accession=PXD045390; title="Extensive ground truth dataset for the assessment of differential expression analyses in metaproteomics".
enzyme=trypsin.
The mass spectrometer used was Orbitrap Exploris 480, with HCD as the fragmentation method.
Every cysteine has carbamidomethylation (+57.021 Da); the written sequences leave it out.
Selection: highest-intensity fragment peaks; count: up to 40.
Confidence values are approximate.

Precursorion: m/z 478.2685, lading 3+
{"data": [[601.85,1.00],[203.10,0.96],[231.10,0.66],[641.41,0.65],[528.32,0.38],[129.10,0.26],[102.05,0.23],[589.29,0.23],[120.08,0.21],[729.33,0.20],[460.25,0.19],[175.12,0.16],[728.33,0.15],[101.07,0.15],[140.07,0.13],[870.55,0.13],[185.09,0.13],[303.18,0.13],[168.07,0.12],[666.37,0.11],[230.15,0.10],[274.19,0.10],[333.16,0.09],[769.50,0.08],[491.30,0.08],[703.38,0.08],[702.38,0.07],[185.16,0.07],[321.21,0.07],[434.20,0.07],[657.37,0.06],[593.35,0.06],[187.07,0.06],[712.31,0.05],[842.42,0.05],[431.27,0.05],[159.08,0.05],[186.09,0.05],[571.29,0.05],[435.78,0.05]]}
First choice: TEFGQTKPLKGAR
Estimated confidence: high
Could also be: none found
PTMs: none
Calculated monoisotopic mass: 1431.7834 Da
Bond coverage: 9 of 12
Order not fixed by the main ion series: G4-Q5, P8-L9, G11-A12
Marked peaks: y11^2 (601.85) | a2 (203.10) | b2 (231.10) | y6 (641.41) | y10^2 (528.32) | immonium E (102.05) | immonium F (120.08) | y1 (175.12) | immonium Q (101.07) | y8 (870.55) | y3 (303.18) | y12^2 (666.37) | internal TK (230.15) | internal FGQ (333.16) | y7 (769.50) | y9-NH3^2 (491.30) | y6^2 (321.21) | internal FGQT (434.20) | y12-H2O^2 (657.37) | y4 (431.27) | internal GQ (186.09) | y8^2 (435.78)